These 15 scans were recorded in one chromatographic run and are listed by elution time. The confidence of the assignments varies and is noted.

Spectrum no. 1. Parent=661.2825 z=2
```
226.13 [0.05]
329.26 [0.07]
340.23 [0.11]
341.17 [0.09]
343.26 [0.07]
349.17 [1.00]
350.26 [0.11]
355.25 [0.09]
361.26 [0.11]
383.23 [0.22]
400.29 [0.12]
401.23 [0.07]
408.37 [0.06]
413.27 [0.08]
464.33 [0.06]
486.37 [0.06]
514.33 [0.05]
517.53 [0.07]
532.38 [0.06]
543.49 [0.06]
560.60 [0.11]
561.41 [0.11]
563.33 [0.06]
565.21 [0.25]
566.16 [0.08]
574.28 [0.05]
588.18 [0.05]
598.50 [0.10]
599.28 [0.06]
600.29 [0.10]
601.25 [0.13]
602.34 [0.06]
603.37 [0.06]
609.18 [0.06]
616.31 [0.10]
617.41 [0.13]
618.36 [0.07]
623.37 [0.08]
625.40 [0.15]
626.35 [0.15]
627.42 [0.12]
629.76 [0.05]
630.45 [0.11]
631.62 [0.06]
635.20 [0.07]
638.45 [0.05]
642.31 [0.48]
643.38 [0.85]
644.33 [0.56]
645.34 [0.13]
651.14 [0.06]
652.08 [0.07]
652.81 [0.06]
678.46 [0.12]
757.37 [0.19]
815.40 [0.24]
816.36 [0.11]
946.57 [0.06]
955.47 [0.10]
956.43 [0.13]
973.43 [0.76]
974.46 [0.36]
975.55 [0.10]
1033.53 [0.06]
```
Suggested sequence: SNSSMHITDC[+57.0215]R[+14.0157]
Est. probability: 90%
Close rivals: n/a
Calculated monoisotopic mass: 1320.5551 Da
Fragment annotation:
* 349.17 = y2
* 350.26 = y2+i
* 408.37 = y6^2
* 464.33 = y3
* 565.21 = y4
* 566.16 = y4+i
* 616.31 = a6
* 626.35 = b6-H2O
* 678.46 = y5
* 757.37 = b7
* 815.40 = y6
* 816.36 = y6+i
* 946.57 = y7
* 955.47 = b9-H2O
* 956.43 = b9-NH3
* 973.43 = b9
* 974.46 = b9+i
* 1033.53 = y8

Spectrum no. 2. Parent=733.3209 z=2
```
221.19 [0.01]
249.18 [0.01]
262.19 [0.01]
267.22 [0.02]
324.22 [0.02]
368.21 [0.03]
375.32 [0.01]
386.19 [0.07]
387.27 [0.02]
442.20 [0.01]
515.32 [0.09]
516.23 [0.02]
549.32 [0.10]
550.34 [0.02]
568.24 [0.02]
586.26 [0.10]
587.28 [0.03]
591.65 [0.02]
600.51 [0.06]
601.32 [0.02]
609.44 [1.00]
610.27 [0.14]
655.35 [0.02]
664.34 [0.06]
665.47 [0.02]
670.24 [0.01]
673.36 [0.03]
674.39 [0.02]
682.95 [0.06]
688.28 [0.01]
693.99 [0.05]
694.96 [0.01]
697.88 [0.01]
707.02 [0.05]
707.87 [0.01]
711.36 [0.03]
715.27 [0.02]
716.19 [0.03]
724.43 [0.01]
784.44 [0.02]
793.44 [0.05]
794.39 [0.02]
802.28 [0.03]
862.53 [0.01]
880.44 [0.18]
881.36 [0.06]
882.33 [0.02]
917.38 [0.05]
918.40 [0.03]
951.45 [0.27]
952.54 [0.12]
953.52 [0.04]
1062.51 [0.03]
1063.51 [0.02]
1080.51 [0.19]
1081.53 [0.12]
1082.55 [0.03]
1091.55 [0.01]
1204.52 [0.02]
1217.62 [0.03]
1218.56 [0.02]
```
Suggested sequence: TFHEASEDC[+71.0371]ISR
Est. probability: 90%
Close rivals: n/a
Calculated monoisotopic mass: 1464.6303 Da
Fragment annotation:
* 262.19 = y2
* 368.21 = b3-H2O
* 386.19 = b3
* 387.27 = b3+i
* 515.32 = b4
* 516.23 = b4+i
* 549.32 = y4
* 550.34 = y4+i
* 586.26 = b5
* 587.28 = b5+i
* 609.44 = y10^2
* 655.35 = b6-H2O
* 664.34 = y5
* 665.47 = y5+i
* 673.36 = b6
* 682.95 = y11^2
* 793.44 = y6
* 794.39 = y6+i
* 802.28 = b7
* 880.44 = y7
* 881.36 = y7+i
* 917.38 = b8
* 918.40 = b8+i
* 951.45 = y8
* 952.54 = y8+i
* 1062.51 = y9-H2O
* 1080.51 = y9
* 1081.53 = y9+i
* 1204.52 = b10
* 1217.62 = y10
* 1218.56 = y10+i

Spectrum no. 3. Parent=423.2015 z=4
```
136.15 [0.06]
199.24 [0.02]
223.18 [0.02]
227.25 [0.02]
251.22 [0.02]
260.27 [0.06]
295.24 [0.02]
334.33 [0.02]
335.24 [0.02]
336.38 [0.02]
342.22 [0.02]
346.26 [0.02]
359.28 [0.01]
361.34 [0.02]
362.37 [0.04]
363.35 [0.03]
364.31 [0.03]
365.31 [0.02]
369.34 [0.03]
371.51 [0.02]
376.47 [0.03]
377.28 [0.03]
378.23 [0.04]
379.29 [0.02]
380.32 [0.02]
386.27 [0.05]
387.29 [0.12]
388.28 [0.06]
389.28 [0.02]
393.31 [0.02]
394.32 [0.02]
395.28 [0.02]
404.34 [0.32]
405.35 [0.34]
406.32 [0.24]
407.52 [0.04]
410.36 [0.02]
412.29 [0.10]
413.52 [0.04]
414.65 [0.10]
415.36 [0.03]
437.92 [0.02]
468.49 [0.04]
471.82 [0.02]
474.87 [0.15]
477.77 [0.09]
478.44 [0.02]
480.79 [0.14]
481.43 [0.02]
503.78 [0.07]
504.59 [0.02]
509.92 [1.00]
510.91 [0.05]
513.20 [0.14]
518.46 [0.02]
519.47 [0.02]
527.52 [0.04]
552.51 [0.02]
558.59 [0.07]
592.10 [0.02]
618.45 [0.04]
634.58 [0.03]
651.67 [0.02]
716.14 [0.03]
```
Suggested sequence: YSEKEDKYEEEIK
Est. probability: 85%
Close rivals: n/a
Calculated monoisotopic mass: 1688.7781 Da
Fragment annotation:
* 251.22 = b2
* 260.27 = y2
* 405.35 = y6^2
* 477.77 = b11^3
* 480.79 = y11^3
* 509.92 = y12^3
* 513.20 = b8-H2O^2

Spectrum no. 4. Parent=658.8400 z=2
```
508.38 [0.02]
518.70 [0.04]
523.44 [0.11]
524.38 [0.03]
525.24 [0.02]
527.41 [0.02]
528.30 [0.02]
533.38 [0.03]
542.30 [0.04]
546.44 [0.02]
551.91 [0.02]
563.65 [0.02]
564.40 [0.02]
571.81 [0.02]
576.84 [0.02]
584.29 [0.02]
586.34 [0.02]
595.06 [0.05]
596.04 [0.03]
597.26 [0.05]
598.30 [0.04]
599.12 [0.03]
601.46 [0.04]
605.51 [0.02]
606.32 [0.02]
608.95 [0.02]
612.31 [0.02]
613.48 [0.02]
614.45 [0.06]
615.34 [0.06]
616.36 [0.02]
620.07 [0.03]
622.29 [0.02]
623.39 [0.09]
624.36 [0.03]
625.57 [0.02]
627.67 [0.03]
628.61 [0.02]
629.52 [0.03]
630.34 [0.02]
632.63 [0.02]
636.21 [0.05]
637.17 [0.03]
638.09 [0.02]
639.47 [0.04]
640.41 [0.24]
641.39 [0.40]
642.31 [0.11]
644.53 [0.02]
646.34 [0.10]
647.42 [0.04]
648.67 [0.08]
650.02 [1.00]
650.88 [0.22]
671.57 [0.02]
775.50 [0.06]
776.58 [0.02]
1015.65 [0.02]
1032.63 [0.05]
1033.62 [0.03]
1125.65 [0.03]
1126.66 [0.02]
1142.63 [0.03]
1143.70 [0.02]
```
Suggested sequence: QRQEELC[+71.0371]LAR
Est. probability: 70%
Close rivals: n/a
Fragment annotation:
* 533.38 = y4
* 542.30 = b4
* 646.34 = y5
* 647.42 = y5+i
* 650.02 = p-H2O^2
* 775.50 = y6
* 776.58 = y6+i
* 1032.63 = y8
* 1033.62 = y8+i
* 1125.65 = b9-NH3
* 1126.66 = b9-NH3+i
* 1142.63 = b9
* 1143.70 = b9+i

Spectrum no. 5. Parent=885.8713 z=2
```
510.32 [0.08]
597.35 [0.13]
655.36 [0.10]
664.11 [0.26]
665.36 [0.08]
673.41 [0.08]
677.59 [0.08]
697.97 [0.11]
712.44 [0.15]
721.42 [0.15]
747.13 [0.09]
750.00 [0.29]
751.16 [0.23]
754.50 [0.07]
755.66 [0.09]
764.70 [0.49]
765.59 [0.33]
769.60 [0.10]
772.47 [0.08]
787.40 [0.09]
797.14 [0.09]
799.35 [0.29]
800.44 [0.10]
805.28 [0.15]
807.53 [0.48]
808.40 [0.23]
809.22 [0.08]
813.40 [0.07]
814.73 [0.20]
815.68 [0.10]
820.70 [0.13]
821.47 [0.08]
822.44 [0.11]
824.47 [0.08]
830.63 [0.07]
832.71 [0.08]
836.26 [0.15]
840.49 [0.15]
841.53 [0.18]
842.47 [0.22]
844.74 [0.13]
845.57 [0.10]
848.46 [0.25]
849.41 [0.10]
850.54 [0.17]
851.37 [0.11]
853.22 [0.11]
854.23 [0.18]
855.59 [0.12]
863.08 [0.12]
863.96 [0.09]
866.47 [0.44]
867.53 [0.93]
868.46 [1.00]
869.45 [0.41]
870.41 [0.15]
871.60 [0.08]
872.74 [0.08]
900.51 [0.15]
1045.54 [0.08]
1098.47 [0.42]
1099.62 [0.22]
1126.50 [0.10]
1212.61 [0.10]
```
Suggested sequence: LESGGS[+27.9949]NPTTSDSYGDR
Est. probability: 55%
Close rivals: [+27.9949]-LESGGSNPTTSDSYGDR, probability 15%; LES[+27.9949]GGSNPTTSDSYGDR, probability 15%
Fragment annotation under the best match:
* 510.32 = y4
* 597.35 = y5
* 655.36 = b7-H2O
* 673.41 = b7
* 712.44 = y6
* 721.42 = y14^2
* 764.70 = y15^2
* 799.35 = y7
* 800.44 = y7+i
* 900.51 = y8
* 1098.47 = y10
* 1099.62 = y10+i
* 1212.61 = y11

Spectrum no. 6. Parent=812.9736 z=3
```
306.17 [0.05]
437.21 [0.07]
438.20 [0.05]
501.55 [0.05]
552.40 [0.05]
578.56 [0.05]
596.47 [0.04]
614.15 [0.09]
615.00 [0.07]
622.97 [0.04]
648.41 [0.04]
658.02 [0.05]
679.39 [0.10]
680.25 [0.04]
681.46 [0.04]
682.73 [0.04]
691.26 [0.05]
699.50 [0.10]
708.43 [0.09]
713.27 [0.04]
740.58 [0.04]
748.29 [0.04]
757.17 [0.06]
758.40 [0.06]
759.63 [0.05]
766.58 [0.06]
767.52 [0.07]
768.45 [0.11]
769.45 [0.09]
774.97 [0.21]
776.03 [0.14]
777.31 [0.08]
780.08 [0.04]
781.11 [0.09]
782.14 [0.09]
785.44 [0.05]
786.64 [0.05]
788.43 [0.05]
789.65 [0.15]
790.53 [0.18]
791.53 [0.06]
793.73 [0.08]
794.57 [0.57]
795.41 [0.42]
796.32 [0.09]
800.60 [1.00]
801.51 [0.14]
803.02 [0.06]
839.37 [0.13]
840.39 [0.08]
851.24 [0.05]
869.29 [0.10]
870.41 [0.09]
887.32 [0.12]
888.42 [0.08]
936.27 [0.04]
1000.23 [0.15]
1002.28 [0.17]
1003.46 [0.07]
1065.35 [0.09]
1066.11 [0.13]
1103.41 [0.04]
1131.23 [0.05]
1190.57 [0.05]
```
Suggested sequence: QHMDSDSSPSSSSTYC[+57.0215]NQMMR as its M+1 isotope
Est. probability: 80%
Close rivals: Q[+0.9840]HMDSDSSPSSSSTYC[+57.0215]NQMMR, probability 5%
Fragment annotation under the best match:
* 306.17 = y2
* 437.21 = y3
* 552.40 = y8^2
* 679.39 = y5
* 680.25 = y5+i
* 682.73 = y11^2
* 774.97 = y13^2
* 790.53 = b15-H2O^2
* 839.37 = y6
* 840.39 = y6+i
* 1000.23 = b18^2
* 1002.28 = y7
* 1003.46 = y7+i
* 1066.11 = b19^2
* 1103.41 = y8
* 1190.57 = y9

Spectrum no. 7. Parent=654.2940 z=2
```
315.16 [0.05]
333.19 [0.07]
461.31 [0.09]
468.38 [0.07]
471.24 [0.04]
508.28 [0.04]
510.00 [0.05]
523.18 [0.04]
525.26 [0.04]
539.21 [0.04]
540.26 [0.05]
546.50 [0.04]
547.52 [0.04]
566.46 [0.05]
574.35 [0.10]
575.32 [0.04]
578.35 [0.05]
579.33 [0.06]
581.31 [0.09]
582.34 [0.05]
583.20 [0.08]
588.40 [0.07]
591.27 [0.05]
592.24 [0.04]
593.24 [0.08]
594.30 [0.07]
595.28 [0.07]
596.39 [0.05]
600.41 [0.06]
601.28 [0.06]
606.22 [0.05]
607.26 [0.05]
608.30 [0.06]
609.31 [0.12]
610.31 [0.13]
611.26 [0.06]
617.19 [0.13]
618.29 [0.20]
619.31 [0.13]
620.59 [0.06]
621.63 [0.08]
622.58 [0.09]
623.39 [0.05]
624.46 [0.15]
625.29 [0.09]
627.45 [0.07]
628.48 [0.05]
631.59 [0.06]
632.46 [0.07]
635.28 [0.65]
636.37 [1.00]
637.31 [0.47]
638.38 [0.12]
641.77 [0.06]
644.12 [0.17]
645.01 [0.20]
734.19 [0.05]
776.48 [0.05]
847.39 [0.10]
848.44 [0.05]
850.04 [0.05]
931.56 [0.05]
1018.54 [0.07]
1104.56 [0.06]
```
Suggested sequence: [+27.9949]-NFSDNQLQEGK
Est. probability: 40%
Close rivals: n/a
Fragment annotation:
* 315.16 = y3-H2O
* 333.19 = y3
* 461.31 = y4
* 574.35 = y5
* 575.32 = y5+i
* 583.20 = y10^2
* 606.22 = b5
* 847.39 = b7
* 848.44 = b7+i
* 931.56 = y8
* 1018.54 = y9
* 1104.56 = b9

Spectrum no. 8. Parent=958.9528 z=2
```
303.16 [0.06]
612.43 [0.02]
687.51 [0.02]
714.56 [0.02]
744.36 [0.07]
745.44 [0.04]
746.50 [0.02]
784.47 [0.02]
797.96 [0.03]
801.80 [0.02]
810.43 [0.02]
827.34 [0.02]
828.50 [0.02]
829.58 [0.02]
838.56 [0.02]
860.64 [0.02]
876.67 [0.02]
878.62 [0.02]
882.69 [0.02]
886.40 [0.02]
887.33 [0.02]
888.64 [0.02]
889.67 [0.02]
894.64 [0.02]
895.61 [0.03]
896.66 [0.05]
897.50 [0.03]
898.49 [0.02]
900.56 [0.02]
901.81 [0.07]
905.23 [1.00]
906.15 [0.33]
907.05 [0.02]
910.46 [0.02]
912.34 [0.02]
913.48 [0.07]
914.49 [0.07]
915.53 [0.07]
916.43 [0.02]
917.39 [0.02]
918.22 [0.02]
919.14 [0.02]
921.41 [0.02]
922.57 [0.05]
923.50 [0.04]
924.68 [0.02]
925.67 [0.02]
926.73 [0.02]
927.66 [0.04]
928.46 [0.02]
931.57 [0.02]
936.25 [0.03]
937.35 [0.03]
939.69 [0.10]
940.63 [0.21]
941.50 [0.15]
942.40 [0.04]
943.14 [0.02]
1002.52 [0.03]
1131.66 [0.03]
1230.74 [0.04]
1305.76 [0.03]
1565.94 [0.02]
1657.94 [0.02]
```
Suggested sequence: DHVFLC[+71.0371]EGEEPKSDLK
Est. probability: 40%
Close rivals: n/a
Fragment annotation:
* 687.51 = y6
* 829.58 = b14^2
* 901.81 = y15^2
* 915.53 = b7
* 916.43 = b7+i
* 927.66 = y8-H2O
* 1002.52 = y9
* 1131.66 = y10
* 1230.74 = b10
* 1305.76 = y11

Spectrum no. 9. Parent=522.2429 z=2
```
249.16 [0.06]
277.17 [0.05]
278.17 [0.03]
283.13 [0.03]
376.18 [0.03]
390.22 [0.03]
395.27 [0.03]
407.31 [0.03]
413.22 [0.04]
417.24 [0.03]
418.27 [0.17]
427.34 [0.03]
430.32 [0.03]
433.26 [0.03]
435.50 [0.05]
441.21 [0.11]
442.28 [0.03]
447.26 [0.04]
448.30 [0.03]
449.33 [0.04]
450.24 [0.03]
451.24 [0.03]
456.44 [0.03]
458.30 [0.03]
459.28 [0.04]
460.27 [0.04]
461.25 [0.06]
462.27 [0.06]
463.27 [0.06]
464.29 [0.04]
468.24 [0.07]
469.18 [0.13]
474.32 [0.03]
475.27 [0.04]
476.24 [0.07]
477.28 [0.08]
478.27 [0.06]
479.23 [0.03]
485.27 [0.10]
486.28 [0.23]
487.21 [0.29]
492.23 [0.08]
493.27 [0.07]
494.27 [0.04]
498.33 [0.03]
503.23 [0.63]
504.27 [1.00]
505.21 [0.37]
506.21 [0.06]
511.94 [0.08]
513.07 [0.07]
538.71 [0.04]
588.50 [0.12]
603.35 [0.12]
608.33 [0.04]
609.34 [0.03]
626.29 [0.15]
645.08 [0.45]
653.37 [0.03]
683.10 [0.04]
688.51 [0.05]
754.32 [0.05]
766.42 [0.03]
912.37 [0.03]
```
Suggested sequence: GYGYGQGAGTL
Est. probability: 90%
Close rivals: n/a
Calculated monoisotopic mass: 1042.4720 Da
Fragment annotation:
* 413.22 = a4
* 418.27 = y5
* 441.21 = b4
* 442.28 = b4+i
* 498.33 = b5
* 603.35 = y7
* 608.33 = b6-H2O
* 626.29 = b6
* 754.32 = b8
* 766.42 = y8
* 912.37 = b10

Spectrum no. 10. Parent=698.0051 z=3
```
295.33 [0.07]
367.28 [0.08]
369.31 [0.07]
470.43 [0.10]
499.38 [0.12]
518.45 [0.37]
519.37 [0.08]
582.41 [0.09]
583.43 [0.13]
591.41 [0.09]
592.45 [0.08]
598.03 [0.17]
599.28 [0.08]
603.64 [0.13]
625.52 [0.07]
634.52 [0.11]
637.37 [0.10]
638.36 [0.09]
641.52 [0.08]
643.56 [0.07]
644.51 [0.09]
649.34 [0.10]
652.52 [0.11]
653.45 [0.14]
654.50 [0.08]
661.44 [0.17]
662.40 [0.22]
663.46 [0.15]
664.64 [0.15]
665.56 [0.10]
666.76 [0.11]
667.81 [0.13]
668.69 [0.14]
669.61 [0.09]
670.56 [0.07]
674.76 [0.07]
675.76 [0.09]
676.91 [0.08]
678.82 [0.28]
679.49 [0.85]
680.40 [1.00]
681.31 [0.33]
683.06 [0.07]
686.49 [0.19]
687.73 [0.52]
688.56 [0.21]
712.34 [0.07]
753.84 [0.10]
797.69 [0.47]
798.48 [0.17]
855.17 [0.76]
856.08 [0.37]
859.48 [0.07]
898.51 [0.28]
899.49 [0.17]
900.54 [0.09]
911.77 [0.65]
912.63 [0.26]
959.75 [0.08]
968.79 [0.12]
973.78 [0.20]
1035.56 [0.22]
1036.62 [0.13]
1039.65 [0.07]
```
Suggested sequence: [+27.9949]-KNLDSTTVAVHGEEIYC[+57.0215]K
Est. probability: 50%
Close rivals: K[+27.9949]NLDSTTVAVHGEEIYC[+57.0215]K, probability 40%
Fragment annotation under the best match:
* 367.28 = b3-NH3
* 470.43 = y3
* 499.38 = b4
* 518.45 = y8^2
* 583.43 = y4
* 598.03 = b11^2
* 603.64 = y10^2
* 712.34 = y5
* 753.84 = y13^2
* 797.69 = y14^2
* 855.17 = y15^2
* 859.48 = a8
* 898.51 = y7
* 899.49 = y7+i
* 911.77 = y16^2
* 968.79 = y17^2
* 973.78 = b17^2
* 1035.56 = y8
* 1036.62 = y8+i
* 1039.65 = b10-H2O

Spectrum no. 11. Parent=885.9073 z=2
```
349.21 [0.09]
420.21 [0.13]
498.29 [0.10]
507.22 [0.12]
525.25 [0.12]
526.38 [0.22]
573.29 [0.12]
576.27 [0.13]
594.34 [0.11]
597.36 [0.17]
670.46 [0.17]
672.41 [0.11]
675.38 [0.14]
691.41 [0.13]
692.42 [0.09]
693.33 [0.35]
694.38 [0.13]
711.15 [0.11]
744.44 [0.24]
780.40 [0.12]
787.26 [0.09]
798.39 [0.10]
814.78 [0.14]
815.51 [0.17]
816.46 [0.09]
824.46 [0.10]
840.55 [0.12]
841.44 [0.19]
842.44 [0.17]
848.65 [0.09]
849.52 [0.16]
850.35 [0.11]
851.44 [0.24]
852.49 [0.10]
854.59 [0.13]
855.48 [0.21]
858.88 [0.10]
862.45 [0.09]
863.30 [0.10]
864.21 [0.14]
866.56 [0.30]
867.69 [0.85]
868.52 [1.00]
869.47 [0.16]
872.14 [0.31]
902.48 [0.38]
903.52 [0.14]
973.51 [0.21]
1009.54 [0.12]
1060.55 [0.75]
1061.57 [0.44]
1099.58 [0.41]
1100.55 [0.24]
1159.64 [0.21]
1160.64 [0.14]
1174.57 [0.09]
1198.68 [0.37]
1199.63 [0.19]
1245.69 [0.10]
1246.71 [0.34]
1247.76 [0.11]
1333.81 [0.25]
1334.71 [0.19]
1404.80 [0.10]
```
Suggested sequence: [+27.9949]-HGGSASSVSASAFASTYR
Est. probability: 50%
Close rivals: HGGS[+27.9949]ASSVSASAFASTYR, probability 30%
Fragment annotation under the best match:
* 349.21 = b4-H2O
* 420.21 = b5-H2O
* 507.22 = b6-H2O
* 525.25 = b6
* 526.38 = y4
* 594.34 = b7-H2O
* 597.36 = y5
* 693.33 = b8-H2O
* 694.38 = b8-H2O+i
* 744.44 = y6
* 780.40 = b9-H2O
* 798.39 = b9
* 815.51 = y7
* 816.46 = y7+i
* 841.44 = a10
* 851.44 = b10-H2O
* 852.49 = b10-H2O+i
* 902.48 = y8
* 903.52 = y8+i
* 973.51 = y9
* 1009.54 = b12-H2O
* 1060.55 = y10
* 1061.57 = y10+i
* 1159.64 = y11
* 1160.64 = y11+i
* 1174.57 = b13
* 1245.69 = b14
* 1246.71 = y12
* 1247.76 = y12+i
* 1333.81 = y13
* 1334.71 = y13+i
* 1404.80 = y14

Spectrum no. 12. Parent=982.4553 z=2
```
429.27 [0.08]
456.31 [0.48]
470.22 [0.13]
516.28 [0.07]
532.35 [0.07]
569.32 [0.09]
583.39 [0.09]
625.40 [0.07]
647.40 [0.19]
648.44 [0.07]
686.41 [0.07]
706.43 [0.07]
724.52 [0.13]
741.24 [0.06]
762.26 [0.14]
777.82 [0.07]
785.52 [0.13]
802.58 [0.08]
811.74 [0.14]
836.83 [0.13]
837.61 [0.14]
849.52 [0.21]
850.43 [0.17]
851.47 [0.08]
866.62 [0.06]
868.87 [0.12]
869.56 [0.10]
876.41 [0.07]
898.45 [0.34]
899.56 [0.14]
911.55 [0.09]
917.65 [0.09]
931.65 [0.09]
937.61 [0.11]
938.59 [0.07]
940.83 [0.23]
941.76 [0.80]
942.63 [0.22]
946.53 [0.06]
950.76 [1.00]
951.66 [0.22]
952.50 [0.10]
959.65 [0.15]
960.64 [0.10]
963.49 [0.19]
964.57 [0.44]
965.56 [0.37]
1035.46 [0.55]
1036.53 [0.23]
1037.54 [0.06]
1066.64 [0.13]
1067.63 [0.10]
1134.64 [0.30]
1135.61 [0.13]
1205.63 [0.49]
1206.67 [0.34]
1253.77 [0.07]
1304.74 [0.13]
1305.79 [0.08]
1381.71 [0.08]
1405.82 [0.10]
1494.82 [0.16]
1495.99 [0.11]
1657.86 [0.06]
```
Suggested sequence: NLDS[+27.9949]TTVAVHGEEIYC[+57.0215]K
Est. probability: 65%
Close rivals: NLDST[+27.9949]TVAVHGEEIYC[+57.0215]K, probability 20%
Fragment annotation under the best match:
* 470.22 = y3
* 583.39 = y4
* 811.74 = y14^2
* 868.87 = y15^2
* 898.45 = y7
* 899.56 = y7+i
* 911.55 = b9-H2O
* 1035.46 = y8
* 1036.53 = y8+i
* 1066.64 = b10
* 1067.63 = b10+i
* 1134.64 = y9
* 1135.61 = y9+i
* 1205.63 = y10
* 1206.67 = y10+i
* 1304.74 = y11
* 1305.79 = y11+i
* 1381.71 = b13
* 1405.82 = y12
* 1494.82 = b14
* 1495.99 = b14+i
* 1657.86 = b15

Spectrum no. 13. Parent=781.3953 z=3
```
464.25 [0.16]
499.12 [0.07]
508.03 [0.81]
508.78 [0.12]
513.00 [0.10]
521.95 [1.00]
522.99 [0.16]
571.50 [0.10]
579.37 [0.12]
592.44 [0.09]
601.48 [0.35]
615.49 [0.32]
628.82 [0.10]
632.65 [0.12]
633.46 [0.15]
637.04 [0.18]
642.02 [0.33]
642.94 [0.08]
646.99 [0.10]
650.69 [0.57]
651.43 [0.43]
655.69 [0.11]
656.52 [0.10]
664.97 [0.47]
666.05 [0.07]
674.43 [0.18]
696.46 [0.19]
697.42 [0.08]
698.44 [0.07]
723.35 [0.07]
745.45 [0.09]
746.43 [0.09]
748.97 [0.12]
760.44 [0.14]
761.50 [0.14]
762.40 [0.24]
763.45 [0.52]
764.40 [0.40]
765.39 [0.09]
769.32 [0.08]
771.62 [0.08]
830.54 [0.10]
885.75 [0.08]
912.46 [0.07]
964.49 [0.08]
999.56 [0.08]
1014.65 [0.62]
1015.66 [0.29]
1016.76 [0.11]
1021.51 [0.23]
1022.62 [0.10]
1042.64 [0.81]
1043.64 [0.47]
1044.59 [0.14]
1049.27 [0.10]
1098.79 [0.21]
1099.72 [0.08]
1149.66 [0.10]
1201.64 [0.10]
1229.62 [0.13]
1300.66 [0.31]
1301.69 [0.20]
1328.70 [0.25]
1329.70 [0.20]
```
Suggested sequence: VTTVASHTSDSDVPS[+27.9949]GVTEVVVK
Est. probability: 15%
Close rivals: VTTVASHTS[+27.9949]DSDVPSGVTEVVVK, probability 10%; [+27.9949]-VTTVASHTSDSDVPSGVTEVVVK, probability 5%
Fragment annotation under the best match:
* 521.95 = y10^2
* 571.50 = y11^2
* 592.44 = b12-H2O^2
* 601.48 = b12^2
* 628.82 = y12^2
* 650.69 = b13^2
* 674.43 = y6
* 696.46 = b7
* 697.42 = b7+i
* 830.54 = y8
* 885.75 = b18^2
* 999.56 = b10 or b20^2
* 1042.64 = y10
* 1043.64 = y10+i
* 1049.27 = b21^2
* 1098.79 = b22^2
* 1201.64 = b12
* 1300.66 = b13
* 1301.69 = b13+i

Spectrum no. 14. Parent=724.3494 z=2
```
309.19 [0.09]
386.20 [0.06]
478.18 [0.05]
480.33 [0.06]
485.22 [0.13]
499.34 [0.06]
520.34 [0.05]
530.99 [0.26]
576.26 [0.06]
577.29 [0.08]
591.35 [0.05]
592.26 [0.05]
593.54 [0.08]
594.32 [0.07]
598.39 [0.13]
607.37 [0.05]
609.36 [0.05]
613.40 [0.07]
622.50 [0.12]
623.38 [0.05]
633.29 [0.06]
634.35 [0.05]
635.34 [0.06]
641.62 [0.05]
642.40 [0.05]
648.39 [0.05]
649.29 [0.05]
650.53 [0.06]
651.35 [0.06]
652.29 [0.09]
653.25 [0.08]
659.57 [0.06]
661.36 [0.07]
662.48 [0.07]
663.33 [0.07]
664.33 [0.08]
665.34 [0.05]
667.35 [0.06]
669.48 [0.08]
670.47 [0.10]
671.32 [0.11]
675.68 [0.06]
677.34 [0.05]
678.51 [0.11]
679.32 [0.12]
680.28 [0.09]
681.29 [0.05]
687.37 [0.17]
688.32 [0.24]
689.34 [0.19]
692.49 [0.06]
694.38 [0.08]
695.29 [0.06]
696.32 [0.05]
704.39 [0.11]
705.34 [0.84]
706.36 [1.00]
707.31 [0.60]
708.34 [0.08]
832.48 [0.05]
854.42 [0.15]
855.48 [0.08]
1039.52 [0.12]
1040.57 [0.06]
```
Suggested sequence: unknown

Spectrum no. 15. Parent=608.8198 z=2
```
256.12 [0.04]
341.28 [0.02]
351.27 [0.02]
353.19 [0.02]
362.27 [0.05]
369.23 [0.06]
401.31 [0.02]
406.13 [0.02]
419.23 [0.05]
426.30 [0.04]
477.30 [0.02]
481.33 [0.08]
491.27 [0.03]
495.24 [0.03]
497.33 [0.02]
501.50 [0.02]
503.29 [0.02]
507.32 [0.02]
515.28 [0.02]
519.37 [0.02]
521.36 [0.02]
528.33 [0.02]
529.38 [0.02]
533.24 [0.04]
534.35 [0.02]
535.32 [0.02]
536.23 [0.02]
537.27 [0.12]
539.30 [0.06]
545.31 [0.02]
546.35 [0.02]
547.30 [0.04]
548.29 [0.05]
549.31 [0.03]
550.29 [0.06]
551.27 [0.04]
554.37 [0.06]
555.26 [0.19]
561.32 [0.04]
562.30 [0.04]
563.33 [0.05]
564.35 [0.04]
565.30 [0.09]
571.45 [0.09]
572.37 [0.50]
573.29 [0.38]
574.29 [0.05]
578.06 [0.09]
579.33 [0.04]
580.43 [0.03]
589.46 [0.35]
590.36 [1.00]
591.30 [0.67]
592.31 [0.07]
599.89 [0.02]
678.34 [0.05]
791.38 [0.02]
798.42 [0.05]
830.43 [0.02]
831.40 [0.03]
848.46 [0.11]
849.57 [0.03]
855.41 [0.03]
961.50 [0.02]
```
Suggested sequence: [+27.9949]-NIIGLQMGTNK
Est. probability: 40%
Close rivals: n/a
Fragment annotation:
* 256.12 = b2
* 341.28 = a3
* 351.27 = b3-H2O
* 362.27 = y3
* 369.23 = b3
* 419.23 = y4
* 426.30 = b4
* 521.36 = b5-H2O
* 533.24 = y5-NH3
* 539.30 = b5
* 550.29 = y5
* 678.34 = y6
* 791.38 = y7
* 798.42 = b7
* 830.43 = y8-H2O
* 831.40 = y8-NH3
* 848.46 = y8
* 849.57 = y8+i
* 855.41 = b8
* 961.50 = y9

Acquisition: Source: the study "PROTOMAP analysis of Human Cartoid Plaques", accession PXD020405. This one is from Homo sapiens. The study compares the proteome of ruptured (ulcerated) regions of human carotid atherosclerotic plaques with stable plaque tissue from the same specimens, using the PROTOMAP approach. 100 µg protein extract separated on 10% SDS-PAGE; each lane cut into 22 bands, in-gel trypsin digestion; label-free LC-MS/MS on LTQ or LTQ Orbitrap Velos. Sample details: material: carotid atherosclerotic plaque tissue; clinical group: carotid atherosclerosis; method: SDS-PAGE in-gel tryptic digest, label-free LC-MS/MS; fraction: gel band 21. Enzyme: trypsin. Fragmentation was done with CID. Fragment m/z values are accurate only to about 0.5.